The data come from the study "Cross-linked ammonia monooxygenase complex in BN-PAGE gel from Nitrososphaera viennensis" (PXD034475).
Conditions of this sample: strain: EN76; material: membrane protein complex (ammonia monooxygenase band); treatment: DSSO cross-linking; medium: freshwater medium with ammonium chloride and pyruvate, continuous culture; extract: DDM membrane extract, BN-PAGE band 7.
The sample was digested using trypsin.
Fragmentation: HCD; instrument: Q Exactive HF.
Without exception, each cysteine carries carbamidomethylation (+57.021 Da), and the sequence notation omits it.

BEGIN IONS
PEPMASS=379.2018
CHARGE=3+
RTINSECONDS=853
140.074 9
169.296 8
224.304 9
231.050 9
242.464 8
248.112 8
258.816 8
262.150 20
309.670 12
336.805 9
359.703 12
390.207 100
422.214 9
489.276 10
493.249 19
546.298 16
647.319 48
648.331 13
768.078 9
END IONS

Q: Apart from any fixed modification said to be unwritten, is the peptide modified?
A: The answer is no.

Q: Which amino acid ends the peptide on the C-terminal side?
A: R (arginine).

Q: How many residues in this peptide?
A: The peptide has 12 residues.

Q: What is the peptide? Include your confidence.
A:
- VQHGAPGVGASR	99%

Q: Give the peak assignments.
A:
262.150,y2
390.207,y4
489.276,y5
546.298,y6
422.214,b4
493.249,b5
647.319,b7

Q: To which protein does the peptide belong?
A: Small ribosomal subunit protein uS19 (rps19p, A0A060HH67), residues 116 to 127.

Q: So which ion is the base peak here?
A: The peak at m/z 390.207 comes from y4, that is, the last 4 residues (GASR), charge 1+.